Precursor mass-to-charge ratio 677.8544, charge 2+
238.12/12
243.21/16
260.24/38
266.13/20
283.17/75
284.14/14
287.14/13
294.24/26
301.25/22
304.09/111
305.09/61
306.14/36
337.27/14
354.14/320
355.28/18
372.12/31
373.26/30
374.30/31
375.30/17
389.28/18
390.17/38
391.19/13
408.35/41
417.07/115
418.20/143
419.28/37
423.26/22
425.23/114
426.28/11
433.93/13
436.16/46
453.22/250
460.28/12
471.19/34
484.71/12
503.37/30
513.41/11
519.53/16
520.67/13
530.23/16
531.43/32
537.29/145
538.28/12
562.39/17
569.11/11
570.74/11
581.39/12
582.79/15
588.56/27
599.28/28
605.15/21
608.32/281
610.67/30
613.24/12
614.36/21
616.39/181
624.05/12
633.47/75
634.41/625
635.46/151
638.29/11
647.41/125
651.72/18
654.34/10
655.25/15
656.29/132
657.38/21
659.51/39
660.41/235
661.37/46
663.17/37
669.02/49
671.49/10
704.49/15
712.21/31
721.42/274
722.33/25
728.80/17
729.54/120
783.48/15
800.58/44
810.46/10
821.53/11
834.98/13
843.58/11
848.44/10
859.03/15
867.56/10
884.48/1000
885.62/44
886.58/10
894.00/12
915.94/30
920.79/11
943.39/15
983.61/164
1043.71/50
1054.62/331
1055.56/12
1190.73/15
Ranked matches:
1. EK(+43.01)AVYLANEFK: 75%
2. (+43.01)-EKAVYLANEFK: 15%
From protein: Phosphoenolpyruvate carboxykinase (ATP) (pckA, P54418)
Residues: 497-507
Observed mass: 1353.694 Da
Interpreted peaks for the leading candidate: 283.17 (b2-H2O); 294.24 (y2); 301.25 (b2); 354.14 (b3-H2O); 372.12 (b3); 423.26 (y3); 453.22 (b4-H2O); 471.19 (b4); 537.29 (y4); 538.28 (y4 iso1); 608.32 (y5); 616.39 (b5-H2O); 634.41 (b5); 635.46 (b5 iso1); 669.02 (p-H2O++); 721.42 (y6); 722.33 (y6 iso1); 729.54 (b6-H2O); 800.58 (b7-H2O); 884.48 (y7); 885.62 (y7 iso1); 983.61 (y8); 1054.62 (y9); 1055.56 (y9 iso1)

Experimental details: The sample comes from Bacillus subtilis subsp. subtilis str. 168. Sample details: strain: 168 trp+; material: cells; extract: Lys-C digest; method: LTQ Orbitrap Elite, CID. Fragmentation: CID. Expect fragment mass errors of up to 0.5 m/z.